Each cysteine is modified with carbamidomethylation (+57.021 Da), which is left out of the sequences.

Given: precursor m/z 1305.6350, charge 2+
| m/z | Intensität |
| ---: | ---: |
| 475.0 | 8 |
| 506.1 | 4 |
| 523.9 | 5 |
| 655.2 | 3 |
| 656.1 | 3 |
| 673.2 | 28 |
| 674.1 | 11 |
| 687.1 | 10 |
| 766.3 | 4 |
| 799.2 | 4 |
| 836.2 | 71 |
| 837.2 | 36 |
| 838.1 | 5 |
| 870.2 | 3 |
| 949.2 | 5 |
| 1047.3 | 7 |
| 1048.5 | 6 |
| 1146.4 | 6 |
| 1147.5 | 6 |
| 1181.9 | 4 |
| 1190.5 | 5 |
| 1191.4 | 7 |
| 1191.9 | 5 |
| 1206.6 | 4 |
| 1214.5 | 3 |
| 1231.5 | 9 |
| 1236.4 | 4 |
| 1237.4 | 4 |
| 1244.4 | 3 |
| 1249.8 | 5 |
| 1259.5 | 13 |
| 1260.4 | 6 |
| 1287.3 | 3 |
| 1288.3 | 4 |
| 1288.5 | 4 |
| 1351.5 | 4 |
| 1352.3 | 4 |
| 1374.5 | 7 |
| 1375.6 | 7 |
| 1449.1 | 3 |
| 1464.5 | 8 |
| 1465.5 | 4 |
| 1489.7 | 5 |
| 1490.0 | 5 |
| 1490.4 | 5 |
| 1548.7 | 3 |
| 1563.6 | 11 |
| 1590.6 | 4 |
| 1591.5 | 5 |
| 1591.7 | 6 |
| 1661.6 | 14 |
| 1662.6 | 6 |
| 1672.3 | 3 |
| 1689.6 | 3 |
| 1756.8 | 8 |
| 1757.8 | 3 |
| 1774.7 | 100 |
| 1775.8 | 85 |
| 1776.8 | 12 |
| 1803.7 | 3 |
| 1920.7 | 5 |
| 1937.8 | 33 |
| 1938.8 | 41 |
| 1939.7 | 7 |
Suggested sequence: ASQQFLDKEVLDDTAIYPTPEVM (99%)
Mods: none | Formula: C116H180N26O40S | Monoisotopic mass: 2609.2571 Da | Error: -0.6 ppm | Intensity explained: 78% | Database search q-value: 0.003 | Peptide ends: one end was not made by the enzyme
Annotated peaks:
475.0	y4
673.2	y6
674.1	y6+i
836.2	y7
837.2	y7+i
949.2	y8
1047.3	b9
1146.4	b10
1147.5	b10+i
1231.5	a11
1236.4	y11
1259.5	b11
1260.4	b11+i
1351.5	y12
1374.5	b12
1375.6	b12+i
1464.5	y13
1465.5	y13+i
1489.7	b13
1563.6	y14
1590.6	b14
1661.6	b15
1662.6	b15+i
1756.8	b16-H2O
1774.7	b16
1775.8	b16+i
1803.7	y16-NH3
1920.7	b17-NH3
1937.8	b17
1938.8	b17+i

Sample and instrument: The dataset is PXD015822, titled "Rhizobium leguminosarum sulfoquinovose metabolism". Source organism: Rhizobium cf. leguminosarum. The study examines how Rhizobium leguminosarum metabolises sulfoquinovose by comparing whole-cell proteomes of cultures grown with and without sulfoquinovose. Five biological replicates per growth condition were analysed by label-free quantification. Sample details: material: whole cell lysate; treatment: sulfoquinovose. Proteins were proteolysed with trypsin. Data were collected with CID fragmentation on LTQ Orbitrap Elite. Fragments were measured at unit resolution, so match them within 0.5 m/z.